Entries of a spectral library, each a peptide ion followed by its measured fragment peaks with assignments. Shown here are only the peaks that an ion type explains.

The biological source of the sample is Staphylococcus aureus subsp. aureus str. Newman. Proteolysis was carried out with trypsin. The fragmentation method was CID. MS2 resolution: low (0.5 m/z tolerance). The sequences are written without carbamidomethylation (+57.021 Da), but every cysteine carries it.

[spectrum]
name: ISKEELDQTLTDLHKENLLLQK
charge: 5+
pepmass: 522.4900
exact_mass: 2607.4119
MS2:
388.33	13% y3
408.38	16% b7^2+
484.84	21% y12^3+
501.37	10% y4
556.32	64% y14^3+
562.06	20% y9^2+
587.31	29% b5
598.91	33% y15^3+
614.47	5% y5
618.67	20% y10^2+
637.39	28% y16^3+
676.11	39% y11^2+
687.66	17% b12^2+
700.51	10% b6
726.72	100% y12^2+
783.31	31% y13^2+
833.81	27% y14^2+
Posterior probability: 0.99

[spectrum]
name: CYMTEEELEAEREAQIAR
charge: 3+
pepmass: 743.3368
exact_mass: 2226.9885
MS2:
296.09	10% a2
324.04	5% b2
455.14	6% b3
456.23	1% b3 isotope
522.40	4% y9^2+
586.96	3% y10^2+
643.54	3% y11^2+
708.12	12% y12^2+
772.64	15% y13^2+
837.12	19% y14^2+
878.58	5% y15-H2O^2+
887.65	63% y15^2+
944.16	11% y16-H2O^2+
953.25	100% y16^2+
1027.52	3% b17^2+
1034.72	6% y17^2+
Posterior probability: 0.99